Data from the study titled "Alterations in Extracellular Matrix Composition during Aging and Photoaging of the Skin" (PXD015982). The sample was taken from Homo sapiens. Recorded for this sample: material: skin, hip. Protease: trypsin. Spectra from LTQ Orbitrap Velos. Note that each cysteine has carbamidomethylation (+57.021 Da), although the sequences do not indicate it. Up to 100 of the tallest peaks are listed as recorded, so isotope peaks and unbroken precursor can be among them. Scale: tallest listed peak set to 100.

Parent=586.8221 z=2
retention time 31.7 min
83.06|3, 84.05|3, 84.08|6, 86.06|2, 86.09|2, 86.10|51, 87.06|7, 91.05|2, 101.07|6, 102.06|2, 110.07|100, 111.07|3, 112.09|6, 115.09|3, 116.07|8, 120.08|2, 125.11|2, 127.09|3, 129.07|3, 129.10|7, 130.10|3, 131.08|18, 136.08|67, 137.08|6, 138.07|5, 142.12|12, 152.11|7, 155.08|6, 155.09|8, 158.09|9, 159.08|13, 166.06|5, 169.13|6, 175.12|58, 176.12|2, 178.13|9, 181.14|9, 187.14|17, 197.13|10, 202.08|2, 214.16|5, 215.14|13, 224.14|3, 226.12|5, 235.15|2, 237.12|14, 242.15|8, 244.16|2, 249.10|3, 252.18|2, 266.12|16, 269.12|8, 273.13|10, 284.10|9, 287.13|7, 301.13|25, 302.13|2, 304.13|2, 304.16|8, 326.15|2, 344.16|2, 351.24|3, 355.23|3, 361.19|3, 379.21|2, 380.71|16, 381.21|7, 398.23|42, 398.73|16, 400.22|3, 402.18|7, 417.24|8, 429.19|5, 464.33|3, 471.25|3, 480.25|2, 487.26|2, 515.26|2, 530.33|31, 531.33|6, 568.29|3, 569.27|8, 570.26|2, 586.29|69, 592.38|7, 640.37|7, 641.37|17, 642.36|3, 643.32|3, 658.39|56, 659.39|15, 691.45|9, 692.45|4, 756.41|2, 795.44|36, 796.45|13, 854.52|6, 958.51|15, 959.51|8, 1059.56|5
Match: LTYHQLLER
Estimated confidence: 0.99
PTMs: none
Calculated mass: 1171.6350 Da
Share of listed intensity explained: 67%
Backbone bonds with an ion: 8 of 8
Source protein: Epiplakin (EPPK1, P58107)
Position in protein: 209-217
Taxon: Homo sapiens
Observed mass: 1171.630 Da
Residues the ladder does not order: none
Ions assigned: 175.12 (y1 +R); 304.16 (y2 +E); 417.24 (y3 +L); 530.33 (y4 +L); 658.39 (y5 +Q); 795.44 (y6 +H); 398.23 (y6++); 958.51 (y7 +Y); 1059.56 (y8 +T); 215.14 (b2 +LT); 515.26 (b4 +YH); 643.32 (b5 +Q); 756.41 (b6 +L); 158.09 (y1-NH3); 287.13 (y2-NH3); 400.22 (y3-NH3); 640.37 (y5-H2O); 641.37 (y5-NH3); 471.25 (y7-NH3++); 197.13 (b2-H2O); 187.14 (a2); 487.26 (a4); 214.16 (internal QL-CO); 242.15 (internal QL); 266.12 (internal HQ); 273.13 (internal YH-CO); 301.13 (internal YH); 355.23 (internal QLL); 379.21 (internal HQL); 402.18 (internal TYH); 429.19 (internal YHQ); 84.05 (immonium E-H2O); 86.10 (immonium L/I); 101.07 (immonium Q); 102.06 (immonium E); 110.07 (immonium H); 112.09 (immonium R-NH3); 136.08 (immonium Y); 111.07 (immonium H isotope); 137.08 (immonium Y isotope); 176.12 (y1 isotope); 302.13 (internal YH isotope); 398.73 (y6++ isotope); 659.39 (y5 isotope); 796.45 (y6 isotope); 959.51 (y7 isotope)